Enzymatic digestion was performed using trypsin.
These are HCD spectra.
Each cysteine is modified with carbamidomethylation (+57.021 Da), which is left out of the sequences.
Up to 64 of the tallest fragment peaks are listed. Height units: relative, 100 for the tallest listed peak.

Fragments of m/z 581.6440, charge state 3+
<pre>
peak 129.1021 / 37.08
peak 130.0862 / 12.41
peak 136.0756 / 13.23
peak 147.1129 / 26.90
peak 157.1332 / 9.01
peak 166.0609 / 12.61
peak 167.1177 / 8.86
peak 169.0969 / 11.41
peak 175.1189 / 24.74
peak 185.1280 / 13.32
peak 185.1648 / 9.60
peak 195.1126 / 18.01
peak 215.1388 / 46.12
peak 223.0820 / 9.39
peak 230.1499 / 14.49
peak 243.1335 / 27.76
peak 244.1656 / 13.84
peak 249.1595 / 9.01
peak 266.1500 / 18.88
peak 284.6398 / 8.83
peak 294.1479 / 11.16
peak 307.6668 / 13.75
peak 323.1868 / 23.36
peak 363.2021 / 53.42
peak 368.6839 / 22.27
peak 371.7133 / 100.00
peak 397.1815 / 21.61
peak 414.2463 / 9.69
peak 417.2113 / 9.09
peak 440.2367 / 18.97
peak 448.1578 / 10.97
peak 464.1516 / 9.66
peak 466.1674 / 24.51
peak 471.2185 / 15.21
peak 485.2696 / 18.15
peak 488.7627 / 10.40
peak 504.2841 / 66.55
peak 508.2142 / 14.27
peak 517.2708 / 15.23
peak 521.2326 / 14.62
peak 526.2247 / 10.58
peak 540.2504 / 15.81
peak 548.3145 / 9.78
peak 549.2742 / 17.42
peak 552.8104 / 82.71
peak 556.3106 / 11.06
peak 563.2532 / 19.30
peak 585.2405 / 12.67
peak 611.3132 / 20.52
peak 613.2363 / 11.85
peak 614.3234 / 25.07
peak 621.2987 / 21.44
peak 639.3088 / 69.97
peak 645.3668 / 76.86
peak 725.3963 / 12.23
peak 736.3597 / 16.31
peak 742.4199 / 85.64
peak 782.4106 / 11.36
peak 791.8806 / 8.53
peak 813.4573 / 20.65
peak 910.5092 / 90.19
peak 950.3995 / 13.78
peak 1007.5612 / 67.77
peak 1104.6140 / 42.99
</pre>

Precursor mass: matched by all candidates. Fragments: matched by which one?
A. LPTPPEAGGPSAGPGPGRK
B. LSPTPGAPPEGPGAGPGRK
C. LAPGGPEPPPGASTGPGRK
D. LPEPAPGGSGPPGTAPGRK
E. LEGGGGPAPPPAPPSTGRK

The answer is E, LEGGGGPAPPPAPPSTGRK. Per candidate, the matched b and y ions number 1 for A, 1 for B, 2 for C, 1 for D and 16 for E.

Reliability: secure, 99%
Peak identities:
ion	m/z
y1	147.1129
y5	548.3145
y6	645.3668
y6(2+)	323.1868
y7	742.4199
y7(2+)	371.7133
y8	813.4573
y9	910.5092
y10	1007.5612
y10(2+)	504.2841
y11	1104.6140
y11(2+)	552.8104
b2	243.1335
b6	471.2185
b8	639.3088
b9	736.3597
y1-18	129.1021
y1-17	130.0862
y5-17(2+)	266.1500
y7-17	725.3963
y7-17(2+)	363.2021
b8-18	621.2987
a2	215.1388
a8	611.3132
internal PP-28	167.1177
internal PA	169.0969
internal PP	195.1126